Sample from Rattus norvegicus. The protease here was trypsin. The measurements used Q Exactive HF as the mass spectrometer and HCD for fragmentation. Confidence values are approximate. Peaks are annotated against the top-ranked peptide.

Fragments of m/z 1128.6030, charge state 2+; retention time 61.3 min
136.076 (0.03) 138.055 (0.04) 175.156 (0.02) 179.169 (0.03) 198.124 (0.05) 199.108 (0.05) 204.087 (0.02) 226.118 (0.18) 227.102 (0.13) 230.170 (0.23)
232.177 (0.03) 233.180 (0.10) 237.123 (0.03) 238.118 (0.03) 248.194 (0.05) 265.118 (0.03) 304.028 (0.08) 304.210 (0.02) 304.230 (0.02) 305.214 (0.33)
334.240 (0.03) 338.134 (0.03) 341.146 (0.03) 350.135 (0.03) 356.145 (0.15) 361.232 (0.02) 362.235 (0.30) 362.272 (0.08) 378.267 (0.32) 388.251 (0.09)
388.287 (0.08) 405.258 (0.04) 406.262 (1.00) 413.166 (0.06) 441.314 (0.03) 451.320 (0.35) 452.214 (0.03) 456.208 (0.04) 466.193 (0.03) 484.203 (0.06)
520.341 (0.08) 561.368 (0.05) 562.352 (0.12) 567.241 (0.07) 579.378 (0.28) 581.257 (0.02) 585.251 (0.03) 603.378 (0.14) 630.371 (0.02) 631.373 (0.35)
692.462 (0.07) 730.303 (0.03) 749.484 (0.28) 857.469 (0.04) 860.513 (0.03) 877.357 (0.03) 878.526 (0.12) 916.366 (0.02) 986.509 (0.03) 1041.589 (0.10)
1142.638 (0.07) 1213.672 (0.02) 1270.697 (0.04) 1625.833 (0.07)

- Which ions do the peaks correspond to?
  406.26 -> b1, 631.37 -> b3, 451.32 -> y1, 305.21 -> intact tag, 378.27 -> a1, 579.38 -> y2, 749.48 -> y4, 226.12 -> internal PQ, 356.15 -> internal PEE, 603.38 -> a3, 227.10 -> internal PE, 562.35 -> y2-NH3, 878.53 -> y5, 1041.59 -> y6, 1625.83 -> y12, 1142.64 -> y7, 692.46 -> y3, 413.17 -> internal PEEG, 484.20 -> internal QPEE, 561.37 -> y2-H2O, 198.12 -> internal PQ-CO, 199.11 -> internal PE-CO, 1270.70 -> y9, 857.47 -> b5, 986.51 -> b6, 585.25 -> internal PEEGAT, 136.08 -> immonium Y, 860.51 -> y5-H2O, 265.12 -> internal TY, 452.21 -> internal PQPE, 237.12 -> internal TY-CO, 350.14 -> internal YEG, 338.13 -> internal PEE-H2O, 581.26 -> internal PQPEE, 1213.67 -> y8

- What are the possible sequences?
  [TMTpro]-TPQPEEGATYEGIQK[TMTpro] (0.99)

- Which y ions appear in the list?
  y1, y2, y3, y4, y5, y6, y7, y8, y9 and y12.

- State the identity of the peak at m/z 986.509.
  The annotation at m/z 986.509 is b6, which stands for the first 6 residues (TPQPEE), charge 1+.

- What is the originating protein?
  10-formyltetrahydrofolate dehydrogenase (Aldh1l2, A0A8I5ZRH3), residues 213 to 227; it is shared, with other genes numbering 1.

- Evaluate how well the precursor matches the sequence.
  Theoretical m/z 1128.6038; mass error -0.7 ppm.